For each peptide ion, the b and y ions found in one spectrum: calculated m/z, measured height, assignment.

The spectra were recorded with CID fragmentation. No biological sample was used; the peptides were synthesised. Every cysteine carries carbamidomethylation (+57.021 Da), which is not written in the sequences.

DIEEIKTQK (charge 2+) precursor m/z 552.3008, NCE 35
{988.567, 1} [y8]
{957.489, 15} [b8]
{875.483, 100} [y7]
{829.430, 7} [b7]
{746.441, 71} [y6]
{728.383, 19} [b6]
{617.398, 57} [y5]
{600.288, 27} [b5]
{504.314, 51} [y4]
{494.787, 81} [y8(2+)]
{487.203, 58} [b4]
{479.248, 3} [b8(2+)]
{438.245, 55} [y7(2+)]
{415.219, 2} [b7(2+)]
{376.219, 49} [y3]
{373.724, 6} [y6(2+)]
{364.695, 8} [b6(2+)]
{358.161, 25} [b3]
{309.203, 4} [y5(2+)]
{275.171, 5} [y2]
{252.661, 1} [y4(2+)]
{229.118, 32} [b2]

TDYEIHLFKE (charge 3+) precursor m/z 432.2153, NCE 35
{786.451, 2} [y6]
{673.367, 2} [y5]
{597.295, 20} [y9(2+)]
{574.293, 2} [b9(2+)]
{539.782, 100} [y8(2+)]
{536.308, 4} [y4]
{509.188, 5} [b4]
{458.250, 6} [y7(2+)]
{423.224, 4} [y3]
{393.729, 17} [y6(2+)]
{380.145, 3} [b3]
{337.187, 2} [y5(2+)]
{276.155, 2} [y2]
{217.082, 15} [b2]

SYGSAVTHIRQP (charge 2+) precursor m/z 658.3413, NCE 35
{1200.612, 4} [b11]
{1072.553, 10} [b10]
{1065.580, 6} [y10]
{1008.559, 2} [y9]
{921.526, 6} [y8]
{916.452, 23} [b9]
{850.489, 17} [y7]
{803.368, 10} [b8]
{751.421, 46} [y6]
{650.373, 34} [y5]
{614.825, 9} [y11(2+)]
{600.810, 100} [b11(2+)]
{565.262, 4} [b6]
{536.780, 11} [b10(2+)]
{533.294, 26} [y10(2+)]
{513.314, 18} [y4]
{504.783, 7} [y9(2+)]
{466.193, 5} [b5]
{461.267, 3} [y8(2+)]
{425.748, 1} [y7(2+)]
{402.188, 2} [b8(2+)]
{400.230, 30} [y3]
{395.156, 2} [b4]
{376.214, 2} [y6(2+)]
{308.124, 2} [b3]
{251.103, 2} [b2]
{244.129, 1} [y2]

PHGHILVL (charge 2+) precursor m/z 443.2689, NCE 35
{754.436, 8} [b7]
{655.367, 26} [b6]
{651.419, 2} [y6]
{542.283, 8} [b5]
{429.199, 3} [b4]
{394.742, 2} [y7(2+)]
{377.722, 100} [b7(2+)]
{344.254, 2} [y3]
{328.187, 30} [b6(2+)]
{271.645, 2} [b5(2+)]
{235.119, 2} [b2]
{231.170, 13} [y2]
{132.102, 1} [y1]

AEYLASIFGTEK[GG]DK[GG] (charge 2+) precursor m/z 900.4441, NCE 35
{1539.733, 15} [b13]
{1436.738, 3} [y11]
{1424.706, 11} [b12]
{1323.654, 20} [y10]
{1252.617, 39} [y9]
{1182.568, 2} [b11]
{1165.585, 18} [y8]
{1053.525, 34} [b10]
{1052.501, 100} [y7]
{952.477, 2} [b9]
{905.432, 4} [y6]
{848.411, 19} [y5]
{800.404, 13} [y12(2+)]
{770.370, 1} [b13(2+)]
{748.388, 11} [b7]
{747.363, 11} [y4]
{718.873, 6} [y11(2+)]
{712.856, 1} [b12(2+)]
{662.331, 3} [y10(2+)]
{635.304, 7} [b6]
{626.812, 2} [y9(2+)]
{618.321, 23} [y3]
{548.271, 11} [b5]
{477.234, 8} [b4]
{376.183, 11} [y2]
{364.150, 9} [b3]
{261.156, 3} [y1]

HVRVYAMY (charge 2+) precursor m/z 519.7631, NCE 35
{901.460, 10} [y7]
{857.445, 40} [b7]
{802.392, 18} [y6]
{726.405, 34} [b6]
{655.367, 9} [b5]
{492.304, 10} [b4]
{429.226, 100} [b7(2+)]
{393.236, 3} [b3]
{384.159, 2} [y3]
{363.706, 29} [b6(2+)]
{328.187, 4} [b5(2+)]
{313.122, 10} [y2]
{237.135, 6} [b2]
{182.081, 21} [y1]

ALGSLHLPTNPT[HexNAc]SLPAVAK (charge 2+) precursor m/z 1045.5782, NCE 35
{1873.007, 3} [b17]
{1648.891, 3} [y14]
{1605.848, 7} [b14]
{1511.832, 15} [y13]
{1492.764, 2} [b13]
{1398.747, 100} [y12]
{1200.647, 3} [y10]
{1101.605, 3} [b11]
{1086.604, 12} [y9]
{1010.060, 5} [y18(2+)]
{1004.552, 17} [b10]
{989.551, 5} [y8]
{972.525, 2} [b18(2+)]
{953.518, 4} [y17(2+)]
{890.509, 2} [b9]
{881.491, 2} [y15(2+)]
{851.954, 5} [b15(2+)]
{824.949, 6} [y14(2+)]
{756.419, 1} [y13(2+)]
{746.886, 2} [b13(2+)]
{692.409, 94} [b7]
{598.392, 4} [y6]
{579.325, 24} [b6]
{551.306, 4} [b11(2+)]
{543.806, 2} [y9(2+)]
{485.308, 18} [y5]
{442.266, 3} [b5]
{317.218, 2} [y3]

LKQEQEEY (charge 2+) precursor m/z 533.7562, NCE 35
{953.421, 3} [y7]
{885.431, 100} [b7]
{825.326, 36} [y6]
{756.389, 27} [b6]
{697.268, 4} [y5]
{627.346, 38} [b5]
{568.225, 11} [y4]
{499.287, 17} [b4]
{443.219, 41} [b7(2+)]
{440.166, 13} [y3]
{378.698, 3} [b6(2+)]
{370.245, 12} [b3]
{311.124, 6} [y2]
{242.186, 20} [b2]
{182.081, 43} [y1]

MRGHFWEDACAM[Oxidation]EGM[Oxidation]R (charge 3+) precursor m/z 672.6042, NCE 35
{1387.508, 1} [y11]
{1361.551, 2} [b11]
{1290.514, 2} [b10]
{1201.428, 9} [y10]
{1130.484, 10} [b9]
{1072.386, 16} [y9]
{1059.447, 5} [b8]
{957.359, 22} [y8]
{944.420, 10} [b7]
{921.347, 12} [b15(2+)]
{886.322, 35} [y7]
{864.832, 4} [y14(2+)]
{847.829, 5} [b14(2+)]
{819.318, 16} [b13(2+)]
{815.377, 11} [b6]
{767.792, 6} [y12(2+)]
{754.797, 29} [b12(2+)]
{726.291, 39} [y6]
{694.257, 10} [y11(2+)]
{681.279, 20} [b11(2+)]
{655.254, 100} [y5]
{645.761, 79} [b10(2+)]
{629.298, 38} [b5]
{601.218, 9} [y10(2+)]
{565.745, 67} [b9(2+)]
{536.696, 9} [y9(2+)]
{530.227, 59} [b8(2+)]
{508.218, 20} [y4]
{482.229, 19} [b4]
{479.183, 4} [y8(2+)]
{472.713, 39} [b7(2+)]
{443.664, 14} [y7(2+)]
{408.192, 14} [b6(2+)]
{379.176, 18} [y3]
{363.649, 2} [y6(2+)]
{345.170, 4} [b3]
{328.131, 5} [y5(2+)]
{315.152, 9} [b5(2+)]
{288.149, 6} [b2]
{241.618, 1} [b4(2+)]

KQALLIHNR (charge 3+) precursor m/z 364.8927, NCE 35
{667.450, 9} [b6]
{652.389, 9} [y5]
{554.366, 41} [b5]
{539.305, 27} [y4]
{482.788, 55} [y8(2+)]
{459.780, 9} [b8(2+)]
{441.282, 14} [b4]
{426.221, 100} [y3]
{418.759, 41} [y7(2+)]
{402.758, 14} [b7(2+)]
{383.240, 9} [y6(2+)]
{326.698, 18} [y5(2+)]
{289.162, 36} [y2]
{270.156, 27} [y4(2+)]
{213.614, 59} [y3(2+)]
{175.119, 14} [y1]
{110.071, 5} [immonium H]